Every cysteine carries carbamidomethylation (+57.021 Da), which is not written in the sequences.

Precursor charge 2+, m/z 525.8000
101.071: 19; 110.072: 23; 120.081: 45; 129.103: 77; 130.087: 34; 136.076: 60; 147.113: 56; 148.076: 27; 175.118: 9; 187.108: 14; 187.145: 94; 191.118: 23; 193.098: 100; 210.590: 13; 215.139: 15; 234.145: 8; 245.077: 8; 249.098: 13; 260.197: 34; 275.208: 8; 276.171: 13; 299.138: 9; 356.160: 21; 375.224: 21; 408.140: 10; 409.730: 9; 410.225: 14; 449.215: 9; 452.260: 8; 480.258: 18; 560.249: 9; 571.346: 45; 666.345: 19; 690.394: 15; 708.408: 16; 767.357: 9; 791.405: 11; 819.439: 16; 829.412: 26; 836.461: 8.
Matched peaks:
ion	m/z
y1 +K	147.113
y2 +I	260.197
y3 +N[Deamidated]	375.224
y5 +PV	571.346
y6 +H	708.408
y7 +Q	836.461
b2 +TI	215.139
b4 +QH	480.258
b7 +PVN[Deamidated]	791.405
y1-H2O	129.103
y1-NH3	130.087
y7-NH3	819.439
y7-NH3²⁺	410.225
a2	187.145
a4	452.260
int. HPVN[Deamidated]	449.215
Imm-Q	101.071
Imm-H	110.072
Suggested sequence: TIQHPVN[Deamidated]IK (0.98)
Modifications: deamidation on N7 | Molecular formula: C47H79N13O14 | Monoisotopic mass: 1049.5869 Da | Mass error: -1.4 ppm | Bond coverage: 6 of 8 | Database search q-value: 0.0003 | From protein: Spore coat protein, manganese catalase (cotD, Q181Y5) | Location: 7-15 | Organism: Clostridioides difficile | Observed mass: 1049.585 Da

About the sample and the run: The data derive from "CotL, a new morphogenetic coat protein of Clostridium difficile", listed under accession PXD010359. Origin (species): Clostridioides difficile 630. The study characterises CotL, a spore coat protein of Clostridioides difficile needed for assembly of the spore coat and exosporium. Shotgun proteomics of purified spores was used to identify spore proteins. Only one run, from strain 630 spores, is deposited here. Experimental condition: strain: 630; material: spores; extract: total spore proteins, urea 8 M. The peptides come from proteins digested with trypsin. Instrument: Q Exactive HF, HCD.